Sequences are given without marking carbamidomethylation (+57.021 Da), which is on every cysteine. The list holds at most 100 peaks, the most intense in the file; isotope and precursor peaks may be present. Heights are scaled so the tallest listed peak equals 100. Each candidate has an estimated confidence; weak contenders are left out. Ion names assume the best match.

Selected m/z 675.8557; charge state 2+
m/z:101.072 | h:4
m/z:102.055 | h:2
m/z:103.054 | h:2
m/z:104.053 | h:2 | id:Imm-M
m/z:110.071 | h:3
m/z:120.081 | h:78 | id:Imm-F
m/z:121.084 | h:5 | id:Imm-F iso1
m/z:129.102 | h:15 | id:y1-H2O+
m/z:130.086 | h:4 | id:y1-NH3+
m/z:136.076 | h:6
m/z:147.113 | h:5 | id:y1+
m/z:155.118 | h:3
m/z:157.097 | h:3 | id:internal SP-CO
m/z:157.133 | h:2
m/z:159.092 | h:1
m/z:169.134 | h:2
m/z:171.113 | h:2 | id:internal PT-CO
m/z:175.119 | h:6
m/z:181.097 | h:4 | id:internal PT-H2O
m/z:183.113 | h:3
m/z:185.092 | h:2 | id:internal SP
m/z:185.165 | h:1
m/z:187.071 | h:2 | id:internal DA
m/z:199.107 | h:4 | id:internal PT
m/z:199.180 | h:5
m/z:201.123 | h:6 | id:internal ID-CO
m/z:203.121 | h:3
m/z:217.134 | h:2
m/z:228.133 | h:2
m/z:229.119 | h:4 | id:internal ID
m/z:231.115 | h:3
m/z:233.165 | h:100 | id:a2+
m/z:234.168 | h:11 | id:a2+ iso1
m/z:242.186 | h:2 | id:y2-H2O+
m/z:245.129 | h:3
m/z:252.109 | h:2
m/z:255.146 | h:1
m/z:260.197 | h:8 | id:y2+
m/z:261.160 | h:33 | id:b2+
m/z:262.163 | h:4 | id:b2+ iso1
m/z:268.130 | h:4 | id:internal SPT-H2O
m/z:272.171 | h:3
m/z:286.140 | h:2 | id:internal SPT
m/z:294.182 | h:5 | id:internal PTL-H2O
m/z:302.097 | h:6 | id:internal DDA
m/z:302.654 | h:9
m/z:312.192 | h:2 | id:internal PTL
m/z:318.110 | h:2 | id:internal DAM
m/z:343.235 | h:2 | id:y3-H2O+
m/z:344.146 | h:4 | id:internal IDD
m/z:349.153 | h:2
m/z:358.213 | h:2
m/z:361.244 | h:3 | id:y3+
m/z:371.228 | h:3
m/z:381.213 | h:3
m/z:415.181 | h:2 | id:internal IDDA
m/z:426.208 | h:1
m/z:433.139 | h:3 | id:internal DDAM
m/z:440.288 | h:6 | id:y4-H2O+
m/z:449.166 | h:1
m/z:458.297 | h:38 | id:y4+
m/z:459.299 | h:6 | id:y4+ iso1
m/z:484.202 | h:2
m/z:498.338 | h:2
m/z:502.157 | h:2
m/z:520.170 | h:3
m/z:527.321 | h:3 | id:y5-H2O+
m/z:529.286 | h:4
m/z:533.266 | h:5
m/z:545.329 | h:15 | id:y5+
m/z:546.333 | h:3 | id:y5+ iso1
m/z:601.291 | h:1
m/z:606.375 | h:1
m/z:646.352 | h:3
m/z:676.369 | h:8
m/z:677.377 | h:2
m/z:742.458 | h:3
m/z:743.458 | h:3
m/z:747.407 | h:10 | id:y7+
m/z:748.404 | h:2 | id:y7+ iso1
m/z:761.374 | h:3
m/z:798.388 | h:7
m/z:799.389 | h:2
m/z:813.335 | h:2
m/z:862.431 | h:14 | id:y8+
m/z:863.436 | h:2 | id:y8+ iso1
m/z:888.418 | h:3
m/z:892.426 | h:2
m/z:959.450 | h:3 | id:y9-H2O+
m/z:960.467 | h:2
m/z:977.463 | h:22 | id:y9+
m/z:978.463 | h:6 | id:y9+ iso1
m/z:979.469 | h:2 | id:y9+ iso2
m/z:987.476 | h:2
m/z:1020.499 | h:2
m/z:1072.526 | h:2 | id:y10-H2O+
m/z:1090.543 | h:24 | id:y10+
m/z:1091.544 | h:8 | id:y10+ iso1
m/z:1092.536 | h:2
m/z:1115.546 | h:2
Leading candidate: FIIDDAMSPTLK (confidence 0.99)
Modified residues: none; Molecular formula: C61H99N13O19S; Calculated mass: 1349.6901 Da; Backbone bonds with an ion: 9 of 11; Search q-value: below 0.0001; Protein: CLIP associating protein 1 (EmuJ_000910700, A0A068YGV2); Location: 639-650

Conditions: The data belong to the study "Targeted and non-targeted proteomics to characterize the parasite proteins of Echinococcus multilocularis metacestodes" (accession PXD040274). The sample was prepared from Echinococcus multilocularis. Sample details: material: metacestode vesicle tissue; method: nanoLC C18, Q Exactive, data-dependent label-free. Digest: trypsin. Fragmented by HCD.